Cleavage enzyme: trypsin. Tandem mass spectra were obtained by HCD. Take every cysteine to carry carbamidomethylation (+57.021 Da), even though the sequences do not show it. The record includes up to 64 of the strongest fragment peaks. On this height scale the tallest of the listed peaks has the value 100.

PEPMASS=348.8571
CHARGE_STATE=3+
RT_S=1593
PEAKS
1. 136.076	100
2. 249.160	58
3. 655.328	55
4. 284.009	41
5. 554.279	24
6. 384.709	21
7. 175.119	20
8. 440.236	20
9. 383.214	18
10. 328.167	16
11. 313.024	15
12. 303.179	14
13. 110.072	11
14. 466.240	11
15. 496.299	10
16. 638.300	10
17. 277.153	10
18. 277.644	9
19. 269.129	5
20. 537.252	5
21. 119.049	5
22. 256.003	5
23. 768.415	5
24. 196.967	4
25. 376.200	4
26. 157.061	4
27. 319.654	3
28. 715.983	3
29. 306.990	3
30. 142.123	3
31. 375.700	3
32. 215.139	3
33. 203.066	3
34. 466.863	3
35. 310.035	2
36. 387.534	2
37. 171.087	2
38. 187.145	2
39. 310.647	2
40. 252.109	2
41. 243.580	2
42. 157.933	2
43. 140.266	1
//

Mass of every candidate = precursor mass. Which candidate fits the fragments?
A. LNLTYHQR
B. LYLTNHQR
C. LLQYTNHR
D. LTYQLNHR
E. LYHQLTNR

B fits best. A count of matched b and y ions gives 4 for A, 11 for B, 2 for C, 3 for D and 5 for E.

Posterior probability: 0.99
Identified fragments: 175.119 is y1, 303.179 is y2, 440.236 is y3, 554.279 is y4, 277.644 is y4++, 655.328 is y5, 328.167 is y5++, 768.415 is y6, 384.709 is y6++, 466.240 is y7++, 277.153 is b2, 537.252 is y4-NH3, 269.129 is y4-NH3++, 638.300 is y5-NH3, 319.654 is y5-NH3++, 375.700 is y6-H2O++, 376.200 is y6-NH3++, 249.160 is a2, 187.145 is int. LT-CO, 215.139 is int. LT, 252.109 is int. NH, 110.072 is immonium H, 136.076 is immonium Y